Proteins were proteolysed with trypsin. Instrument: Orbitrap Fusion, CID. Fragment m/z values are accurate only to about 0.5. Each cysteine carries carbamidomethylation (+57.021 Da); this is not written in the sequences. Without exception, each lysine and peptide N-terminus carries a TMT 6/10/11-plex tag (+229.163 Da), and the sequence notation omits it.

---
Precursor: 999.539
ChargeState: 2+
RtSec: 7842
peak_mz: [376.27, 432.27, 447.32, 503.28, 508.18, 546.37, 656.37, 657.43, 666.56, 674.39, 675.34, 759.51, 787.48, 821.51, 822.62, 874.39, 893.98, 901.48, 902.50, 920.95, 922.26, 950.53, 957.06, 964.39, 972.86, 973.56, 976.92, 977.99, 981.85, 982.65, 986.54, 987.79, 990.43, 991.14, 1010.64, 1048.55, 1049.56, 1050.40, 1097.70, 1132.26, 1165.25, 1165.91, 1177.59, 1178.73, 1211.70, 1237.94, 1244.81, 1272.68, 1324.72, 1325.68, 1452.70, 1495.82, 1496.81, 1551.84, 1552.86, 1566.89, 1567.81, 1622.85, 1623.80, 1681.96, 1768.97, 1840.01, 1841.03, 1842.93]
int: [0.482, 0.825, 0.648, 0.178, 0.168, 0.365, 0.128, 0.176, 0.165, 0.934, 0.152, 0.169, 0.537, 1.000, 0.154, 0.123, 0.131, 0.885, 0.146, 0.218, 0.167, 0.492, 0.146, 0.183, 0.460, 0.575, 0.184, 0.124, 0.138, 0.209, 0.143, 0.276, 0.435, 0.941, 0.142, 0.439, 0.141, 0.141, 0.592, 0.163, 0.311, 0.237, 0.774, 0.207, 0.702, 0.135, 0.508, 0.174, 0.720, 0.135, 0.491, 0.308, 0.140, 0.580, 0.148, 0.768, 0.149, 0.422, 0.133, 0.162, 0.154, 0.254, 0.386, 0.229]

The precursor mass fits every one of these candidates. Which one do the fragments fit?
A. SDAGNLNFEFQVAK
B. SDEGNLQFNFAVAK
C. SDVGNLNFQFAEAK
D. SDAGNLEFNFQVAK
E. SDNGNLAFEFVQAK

SDAGNLNFEFQVAK, option A.

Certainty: high, 99%
Peak identities: 376.27 [y1], 432.27 [b2], 447.32 [y2], 503.28 [b3], 546.37 [y3], 656.37 [b5-H2O], 657.43 [y4-NH3 or b5-NH3], 674.39 [b5 or y4], 759.51 [a6], 787.48 [b6], 821.51 [y5], 822.62 [y5 M+1], 901.48 [b7], 902.50 [b7 M+1], 950.53 [y6], 990.43 [p-H2O^2], 1048.55 [b8], 1049.56 [b8 M+1], 1097.70 [y7], 1177.59 [b9], 1178.73 [b9 M+1], 1211.70 [y8], 1324.72 [y9], 1325.68 [y9 M+1], 1452.70 [b11], 1495.82 [y11], 1496.81 [y11 M+1], 1551.84 [b12], 1552.86 [b12 M+1], 1566.89 [y12], 1567.81 [y12 M+1], 1622.85 [b13], 1623.80 [b13 M+1], 1681.96 [y13]